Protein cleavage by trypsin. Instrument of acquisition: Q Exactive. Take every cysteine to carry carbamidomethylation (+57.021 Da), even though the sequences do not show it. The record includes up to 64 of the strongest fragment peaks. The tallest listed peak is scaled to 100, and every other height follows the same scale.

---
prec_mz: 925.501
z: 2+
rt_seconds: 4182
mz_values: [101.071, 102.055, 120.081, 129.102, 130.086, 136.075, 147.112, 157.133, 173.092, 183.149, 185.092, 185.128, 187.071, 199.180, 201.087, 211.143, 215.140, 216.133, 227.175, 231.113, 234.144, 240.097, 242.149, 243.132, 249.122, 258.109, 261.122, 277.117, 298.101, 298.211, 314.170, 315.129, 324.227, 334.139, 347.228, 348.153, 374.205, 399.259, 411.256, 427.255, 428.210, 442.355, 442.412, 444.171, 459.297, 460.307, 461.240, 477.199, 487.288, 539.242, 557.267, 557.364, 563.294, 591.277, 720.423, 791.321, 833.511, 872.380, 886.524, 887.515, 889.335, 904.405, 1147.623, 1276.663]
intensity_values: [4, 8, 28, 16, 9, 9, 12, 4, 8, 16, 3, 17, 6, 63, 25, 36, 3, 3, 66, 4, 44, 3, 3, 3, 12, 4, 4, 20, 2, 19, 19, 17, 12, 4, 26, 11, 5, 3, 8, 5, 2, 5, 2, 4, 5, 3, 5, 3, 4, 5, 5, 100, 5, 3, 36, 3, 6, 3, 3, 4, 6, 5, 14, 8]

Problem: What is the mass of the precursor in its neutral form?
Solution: That works out to 1848.987 Da: (m/z − 1.00728) × 2.

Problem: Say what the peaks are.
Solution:
y5	557.364
b2	227.175
a2	199.180
y2	234.144
int(PL)	211.143
y6	720.423
imm(F)	120.081
y3	347.228
int(AE)	201.087
int(EF)	277.117
b3	298.211
int(LAE)	314.170
int(GEQ)	315.129
int(LA)	185.128
int(PL-28)	183.149
y1-18	129.102
y10	1147.623
int(PLI)	324.227
y1	147.112
int(EF-28)	249.122
int(AEF)	348.153
imm(Y)	136.075
y1-17	130.086
y11	1276.663
int(AE-28)	173.092
imm(E)	102.055
int(PLIS)	411.256
y7	833.511
int(EG)	187.071
int(LAEF)	461.240
b4	427.255
int(IYP)	374.205
int(IYPL)	487.288
int(YP)	261.122
int(FEG)	334.139
int(LA-28)	157.133
imm(Q)	101.071
int(EQ)	258.109
int(EGEQ)	444.171
a4	399.259
y2-18	216.133
int(AEFE)	477.199
int(EQ-18)	240.097
y4	460.307
int(QI)	242.149
int(GEQI)	428.210

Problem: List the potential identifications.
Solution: ILAEFEGEQIYPLISK
Assignment confidence: very strong, 99%

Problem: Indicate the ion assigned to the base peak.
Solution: The annotation at m/z 557.364 is y5, which stands for the last 5 residues (PLISK), charge 1+.

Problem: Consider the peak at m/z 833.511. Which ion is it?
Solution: Ion y7 is the peak at m/z 833.511: the last 7 residues (IYPLISK), charge 1+.